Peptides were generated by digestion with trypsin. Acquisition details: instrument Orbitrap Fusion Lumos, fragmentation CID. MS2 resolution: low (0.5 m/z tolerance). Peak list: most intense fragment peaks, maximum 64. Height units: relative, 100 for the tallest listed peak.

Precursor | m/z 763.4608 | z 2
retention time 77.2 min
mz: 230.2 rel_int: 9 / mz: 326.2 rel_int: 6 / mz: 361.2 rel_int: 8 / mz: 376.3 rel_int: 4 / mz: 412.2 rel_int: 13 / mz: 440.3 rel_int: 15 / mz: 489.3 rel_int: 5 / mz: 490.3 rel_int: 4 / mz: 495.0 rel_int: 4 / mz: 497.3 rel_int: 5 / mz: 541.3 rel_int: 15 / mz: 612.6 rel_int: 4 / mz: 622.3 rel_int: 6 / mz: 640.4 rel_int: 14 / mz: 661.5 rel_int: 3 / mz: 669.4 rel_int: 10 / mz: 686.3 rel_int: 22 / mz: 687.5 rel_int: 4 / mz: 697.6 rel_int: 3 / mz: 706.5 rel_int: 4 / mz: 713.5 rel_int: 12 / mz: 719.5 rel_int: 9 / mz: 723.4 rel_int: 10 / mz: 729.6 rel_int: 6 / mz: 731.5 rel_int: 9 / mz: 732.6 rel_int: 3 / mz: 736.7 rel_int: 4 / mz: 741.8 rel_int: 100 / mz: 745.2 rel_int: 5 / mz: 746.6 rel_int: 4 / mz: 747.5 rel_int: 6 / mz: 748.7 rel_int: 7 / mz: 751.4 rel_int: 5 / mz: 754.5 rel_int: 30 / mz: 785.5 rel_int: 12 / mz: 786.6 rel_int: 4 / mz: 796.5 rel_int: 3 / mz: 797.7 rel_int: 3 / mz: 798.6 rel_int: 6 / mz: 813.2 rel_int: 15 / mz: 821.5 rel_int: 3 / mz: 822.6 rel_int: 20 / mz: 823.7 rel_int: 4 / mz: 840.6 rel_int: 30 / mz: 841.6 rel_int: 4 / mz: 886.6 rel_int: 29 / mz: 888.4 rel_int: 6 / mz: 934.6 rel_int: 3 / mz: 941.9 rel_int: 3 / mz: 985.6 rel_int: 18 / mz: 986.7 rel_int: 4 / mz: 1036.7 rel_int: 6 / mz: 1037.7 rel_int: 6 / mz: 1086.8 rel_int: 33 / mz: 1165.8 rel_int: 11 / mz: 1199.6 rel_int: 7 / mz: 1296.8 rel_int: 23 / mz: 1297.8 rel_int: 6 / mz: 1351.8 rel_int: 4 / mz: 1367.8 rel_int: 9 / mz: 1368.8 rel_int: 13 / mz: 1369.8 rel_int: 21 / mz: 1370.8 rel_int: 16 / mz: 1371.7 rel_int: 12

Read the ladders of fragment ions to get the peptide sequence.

For the precursor at m/z 763.4608 in charge state 2+, the neutral mass is 1524.907 Da.

y ladder as read from the C-terminus, with water plus a proton (19.018) as the base:
y ion 361.2: +342.2 = a gap (could be R + W, in either order)
y ion 686.3: +325.1 = an unassigned stretch
y ion 785.5: +99.2 = V
y ion 886.6: +101.1 = T
y ion 985.6: +99.0 = V
y ion 1086.8: +101.2 = T
y ion 1199.6: +112.8 = L/I
Spacing between the final y ion and MH+: 326.3 = P with the terminal +229.16

Reading from the N-terminal end, the b series starts at a proton (1.007):
b2 440.3: +439.3 = a gap (could be L/I + P, after taking off the terminal +229.16, in either order)
b3 541.3: +101.0 = T
b4 640.4: +99.1 = V
b5 741.8: +101.4 = T
b6 840.6: +98.8 = V
b8 1036.7: +196.1 = a gap (could be P + V, in either order)
b9 1165.8: +129.1 = E
b ion 1351.8: +186.0 = a gap (could be W, or A + D, or E + G, or S + V, in either order)
Last b ion to MH+ minus water: 156.1 = R

Together the steps give [TMT6plex]-PLTVTV(196.1 Da)E(186.0 Da)R, with each open stretch written as its mass. Any L could be I.

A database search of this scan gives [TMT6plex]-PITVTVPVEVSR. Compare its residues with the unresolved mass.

The gap of 196.1 is PV, calculated 196.121.
The gap of 186.0 is VS, calculated 186.100.
Total: 1524.908 Da calculated, 1524.907 Da from the precursor.

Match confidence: 0.99
Fragment matches: 361.2 = y3, 686.3 = y6, 785.5 = y7, 886.6 = y8, 985.6 = y9, 1086.8 = y10, 1199.6 = y11, 440.3 = b2, 541.3 = b3, 640.4 = b4, 741.8 = b5, 840.6 = b6, 1036.7 = b8, 1165.8 = b9, 1351.8 = b11, 669.4 = y6-NH3, 622.3 = b4-H2O, 723.4 = b5-H2O, 822.6 = b6-H2O, 412.2 = a2, 612.6 = a4, 713.5 = a5, 754.5 = prec-H2O²⁺, 786.6 = y7 iso1, 823.7 = b6-H2O iso1, 841.6 = b6 iso1, 986.7 = y9 iso1